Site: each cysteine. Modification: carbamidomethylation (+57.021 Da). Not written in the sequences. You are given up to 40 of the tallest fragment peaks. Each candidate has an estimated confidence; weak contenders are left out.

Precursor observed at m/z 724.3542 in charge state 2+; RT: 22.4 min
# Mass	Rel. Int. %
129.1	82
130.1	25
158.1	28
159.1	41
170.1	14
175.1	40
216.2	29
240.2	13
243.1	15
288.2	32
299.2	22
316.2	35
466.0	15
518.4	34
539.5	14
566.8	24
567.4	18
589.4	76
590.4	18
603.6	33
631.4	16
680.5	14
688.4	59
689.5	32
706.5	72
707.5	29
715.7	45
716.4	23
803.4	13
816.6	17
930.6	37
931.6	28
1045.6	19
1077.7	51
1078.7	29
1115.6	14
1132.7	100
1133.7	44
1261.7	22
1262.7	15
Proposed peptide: WESDNQVASQKR (near certain, 99%)
Modifications: none
Molecular formula: C60H94N20O22
Calculated monoisotopic mass: 1446.6852 Da
Intensity explained: 60%
Bonds covered: 9 of 11
Source protein: Uncharacterized protein (Tb07.26A24.630, Q57X78)
Protein's organism: Trypanosoma brucei
Precursor neutral mass: 1446.694 Da
Annotation:
m/z 158.1: y(1)-17
m/z 175.1: y(1)
m/z 288.2: a(2)
m/z 299.2: b(2)-17
m/z 316.2: b(2)
m/z 466.0: y(8)^2
m/z 518.4: y(4)
m/z 566.8: y(10)^2
m/z 589.4: y(5)
m/z 590.4: y(5) 13C
m/z 631.4: y(11)^2
m/z 688.4: y(6)
m/z 689.5: y(6) 13C
m/z 715.7: precursor-18^2
m/z 816.6: y(7)
m/z 930.6: y(8)
m/z 931.6: y(8) 13C
m/z 1045.6: y(9)
m/z 1115.6: y(10)-17
m/z 1132.7: y(10)
m/z 1133.7: y(10) 13C
m/z 1261.7: y(11)
m/z 1262.7: y(11) 13C

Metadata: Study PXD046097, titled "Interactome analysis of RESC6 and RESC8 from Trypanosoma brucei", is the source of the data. Source species: Trypanosoma brucei. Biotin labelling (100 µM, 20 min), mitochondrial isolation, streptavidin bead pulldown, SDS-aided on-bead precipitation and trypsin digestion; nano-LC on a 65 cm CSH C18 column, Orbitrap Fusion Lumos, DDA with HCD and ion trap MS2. The protease here was trypsin. Fragmentation: HCD; instrument: Orbitrap Fusion Lumos. Fragments were measured at unit resolution, so match them within 0.5 m/z.